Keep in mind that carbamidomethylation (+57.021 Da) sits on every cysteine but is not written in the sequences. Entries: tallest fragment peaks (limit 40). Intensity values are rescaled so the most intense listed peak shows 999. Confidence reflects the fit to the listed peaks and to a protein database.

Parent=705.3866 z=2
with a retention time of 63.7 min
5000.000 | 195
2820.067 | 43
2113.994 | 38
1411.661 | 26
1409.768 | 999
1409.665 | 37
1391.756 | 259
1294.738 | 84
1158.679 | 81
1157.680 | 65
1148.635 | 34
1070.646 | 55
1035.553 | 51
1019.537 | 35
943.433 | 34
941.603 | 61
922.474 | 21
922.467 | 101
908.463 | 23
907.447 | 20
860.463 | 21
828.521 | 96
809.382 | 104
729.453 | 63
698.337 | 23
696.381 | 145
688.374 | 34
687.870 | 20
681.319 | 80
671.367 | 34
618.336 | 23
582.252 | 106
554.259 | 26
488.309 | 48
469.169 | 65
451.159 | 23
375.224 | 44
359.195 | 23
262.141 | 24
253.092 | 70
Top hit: DHSEIVQLLIDK [toss-up]; else DHSELVQLLIDK [toss-up]
Measured neutral mass: 1408.759 Da
Fragment ions (best match): 262.141 (y2), 375.224 (y3), 488.309 (y4), 729.453 (y6), 828.521 (y7), 941.603 (y8), 1070.646 (y9), 1157.680 (y10), 1294.738 (y11), 253.092 (b2), 469.169 (b4), 582.252 (b5), 681.319 (b6), 809.382 (b7), 922.467 (b8), 1035.553 (b9), 1148.635 (b10), 451.159 (b4-18), 554.259 (a5), 696.381 (p-18^2+), 1409.768 (p), 1158.679 (y10 M+1)

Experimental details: Biological source: Adineta vaga. Recorded for this sample: material: whole animal soluble protein extract. Protein digestion was performed with trypsin. Acquired on timsTOF Pro.